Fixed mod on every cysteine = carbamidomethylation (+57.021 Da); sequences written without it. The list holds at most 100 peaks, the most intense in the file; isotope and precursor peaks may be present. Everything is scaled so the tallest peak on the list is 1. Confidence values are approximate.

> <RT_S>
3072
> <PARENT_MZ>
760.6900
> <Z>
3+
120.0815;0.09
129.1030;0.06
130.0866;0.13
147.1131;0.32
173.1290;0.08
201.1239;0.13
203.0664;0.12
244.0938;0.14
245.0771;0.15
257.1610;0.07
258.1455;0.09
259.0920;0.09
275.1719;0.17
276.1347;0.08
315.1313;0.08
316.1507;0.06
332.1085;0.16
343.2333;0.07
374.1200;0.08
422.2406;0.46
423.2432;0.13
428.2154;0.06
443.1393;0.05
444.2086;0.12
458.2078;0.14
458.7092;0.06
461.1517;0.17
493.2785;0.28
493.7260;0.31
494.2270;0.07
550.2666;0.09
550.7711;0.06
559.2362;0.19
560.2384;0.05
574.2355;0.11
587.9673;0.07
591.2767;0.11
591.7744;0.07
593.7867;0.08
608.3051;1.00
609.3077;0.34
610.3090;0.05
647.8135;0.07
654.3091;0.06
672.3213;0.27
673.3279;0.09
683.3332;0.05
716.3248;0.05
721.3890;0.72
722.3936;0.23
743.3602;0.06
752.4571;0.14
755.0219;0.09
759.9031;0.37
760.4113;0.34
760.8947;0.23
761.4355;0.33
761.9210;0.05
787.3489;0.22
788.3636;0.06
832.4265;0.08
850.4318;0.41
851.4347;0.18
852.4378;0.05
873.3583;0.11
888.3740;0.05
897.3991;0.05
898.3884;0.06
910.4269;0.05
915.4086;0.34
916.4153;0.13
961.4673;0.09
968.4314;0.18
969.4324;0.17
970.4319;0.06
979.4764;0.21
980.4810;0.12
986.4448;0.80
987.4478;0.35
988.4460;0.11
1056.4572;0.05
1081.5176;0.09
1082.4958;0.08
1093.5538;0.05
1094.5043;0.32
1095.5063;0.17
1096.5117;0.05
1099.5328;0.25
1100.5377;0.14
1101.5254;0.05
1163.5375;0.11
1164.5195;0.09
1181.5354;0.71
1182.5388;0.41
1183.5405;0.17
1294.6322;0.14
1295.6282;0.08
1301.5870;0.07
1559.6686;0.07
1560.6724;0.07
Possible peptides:
#1 LSDQDLDQALSDEELN[Deamidated]AFQK (99%)
Theoretical neutral mass: 2279.0441 Da
Mass error: +1.8 ppm
Explained intensity: 79%
Backbone bonds with an ion: 18 of 19
Measured neutral mass: 2279.048 Da
Order not shown by the fragments: L1-S2
Interpreted peaks: [(120.0815, "imm F"), (129.1030, "y1-H2O"), (130.0866, "y1-NH3"), (147.1131, "y1"), (173.1290, "a2"), (201.1239, "b2"), (203.0664, "SD internal"), (244.0938, "DQ internal"), (245.0771, "DE internal"), (257.1610, "y2-H2O"), (258.1455, "y2-NH3"), (259.0920, "EE internal"), (275.1719, "y2"), (276.1347, "FQ internal"), (315.1313, "DQA internal"), (316.1507, "b3"), (332.1085, "SDE internal"), (374.1200, "DEE internal"), (422.2406, "y3"), (423.2432, "y3 isotope"), (428.2154, "LDQA internal"), (444.2086, "b4"), (461.1517, "SDEE internal"), (493.2785, "y4"), (559.2362, "b5"), (560.2384, "b5 isotope"), (591.2767, "y10++"), (591.7744, "y10++ isotope"), (608.3051, "y5"), (609.3077, "y5 isotope"), (610.3090, "y5 2nd isotope"), (647.8135, "y11++"), (654.3091, "b6-H2O"), (672.3213, "b6"), (673.3279, "b6 isotope"), (683.3332, "y12++"), (721.3890, "y6"), (722.3936, "y6 isotope"), (755.0219, "precursor-NH3+++"), (787.3489, "b7"), (832.4265, "y7-H2O"), (850.4318, "y7"), (851.4347, "y7 isotope"), (852.4378, "y7 2nd isotope"), (897.3991, "b8-H2O"), (898.3884, "b8-NH3"), (915.4086, "b8"), (916.4153, "b8 isotope"), (961.4673, "y8-H2O"), (968.4314, "b9-H2O"), (969.4324, "b9-H2O isotope"), (970.4319, "b9-H2O 2nd isotope"), (979.4764, "y8"), (980.4810, "y8 isotope"), (986.4448, "b9"), (987.4478, "b9 isotope"), (988.4460, "b9 2nd isotope"), (1081.5176, "b10-H2O"), (1082.4958, "b10-NH3"), (1094.5043, "y9"), (1095.5063, "y9 isotope"), (1096.5117, "y9 2nd isotope"), (1099.5328, "b10"), (1100.5377, "b10 isotope"), (1181.5354, "y10"), (1182.5388, "y10 isotope"), (1183.5405, "y10 2nd isotope"), (1301.5870, "b12"), (1559.6686, "b14"), (1560.6724, "b14 isotope")]

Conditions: The material is from Homo sapiens. Digested with trypsin. Precursors were fragmented using HCD.